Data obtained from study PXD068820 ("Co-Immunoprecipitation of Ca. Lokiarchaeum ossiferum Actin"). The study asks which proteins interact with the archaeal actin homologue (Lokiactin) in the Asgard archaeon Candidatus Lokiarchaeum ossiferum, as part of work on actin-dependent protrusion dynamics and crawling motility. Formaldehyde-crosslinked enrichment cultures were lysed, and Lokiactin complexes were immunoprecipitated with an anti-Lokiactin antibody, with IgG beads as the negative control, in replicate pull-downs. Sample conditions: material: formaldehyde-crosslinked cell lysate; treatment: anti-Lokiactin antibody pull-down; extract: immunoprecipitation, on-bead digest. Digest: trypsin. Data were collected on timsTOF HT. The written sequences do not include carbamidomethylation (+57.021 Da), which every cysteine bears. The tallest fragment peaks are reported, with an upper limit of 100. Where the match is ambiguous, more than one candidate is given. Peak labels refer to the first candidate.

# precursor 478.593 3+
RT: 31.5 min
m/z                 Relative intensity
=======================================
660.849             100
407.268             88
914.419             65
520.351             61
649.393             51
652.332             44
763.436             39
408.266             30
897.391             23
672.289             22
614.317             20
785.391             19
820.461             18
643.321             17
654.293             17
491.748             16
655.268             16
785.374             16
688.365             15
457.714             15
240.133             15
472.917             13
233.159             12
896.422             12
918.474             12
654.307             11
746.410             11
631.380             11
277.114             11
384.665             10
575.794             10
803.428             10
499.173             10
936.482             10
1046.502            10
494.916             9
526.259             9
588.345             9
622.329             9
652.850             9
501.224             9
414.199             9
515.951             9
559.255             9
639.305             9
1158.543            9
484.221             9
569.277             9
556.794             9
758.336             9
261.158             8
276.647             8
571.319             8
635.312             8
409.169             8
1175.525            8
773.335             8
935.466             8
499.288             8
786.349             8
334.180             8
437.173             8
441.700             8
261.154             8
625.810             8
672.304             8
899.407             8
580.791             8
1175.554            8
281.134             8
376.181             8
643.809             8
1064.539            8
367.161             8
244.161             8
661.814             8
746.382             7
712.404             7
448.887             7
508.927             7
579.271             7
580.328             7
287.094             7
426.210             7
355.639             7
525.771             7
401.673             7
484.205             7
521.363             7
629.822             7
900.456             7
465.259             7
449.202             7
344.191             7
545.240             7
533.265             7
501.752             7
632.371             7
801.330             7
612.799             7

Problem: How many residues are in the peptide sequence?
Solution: Its length is 12 residues.

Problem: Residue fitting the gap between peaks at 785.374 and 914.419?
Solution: A difference of 129.045 is observed; it matches glutamate (E), residue mass 129.043.

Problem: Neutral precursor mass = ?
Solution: First m/z − 1.00728, then × 3: 1432.757 Da.

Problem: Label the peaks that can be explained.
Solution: {"407.268": "y3 +FIK", "520.351": "y4 +I", "649.393": "y5 +E", "763.436": "y6 +N", "820.461": "y7 +G", "935.466": "y8 +D", "660.849": "y11^2+ +KEQ", "499.288": "b4", "614.317": "b5 +D", "785.374": "b7 +GN", "914.419": "b8 +E", "457.714": "b8^2+", "631.380": "y5-H2O", "632.371": "y5-NH3", "746.410": "y6-NH3", "803.428": "y7-NH3", "918.474": "y8-NH3", "1046.502": "y9-NH3", "1175.554": "y10-NH3", "652.332": "y11-NH3^2+", "654.307": "b6-NH3", "896.422": "b8-H2O", "897.391": "b8-NH3", "449.202": "b8-NH3^2+", "579.271": "b10-NH3^2+", "472.917": "prec-NH3^3+", "261.158": "int IF", "414.199": "int GNEI"}

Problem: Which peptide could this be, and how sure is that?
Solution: IKEQDGNEIFIK [0.99]

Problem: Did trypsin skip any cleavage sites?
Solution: 1, on the C-terminal side of K2.

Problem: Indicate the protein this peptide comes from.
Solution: Dihydrolipoyl dehydrogenase (NEF87_001197, A0ABY6HN38), residues 135 to 146.

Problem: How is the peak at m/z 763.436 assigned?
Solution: m/z 763.436 represents y6, namely the last 6 residues (NEIFIK), charge 1+.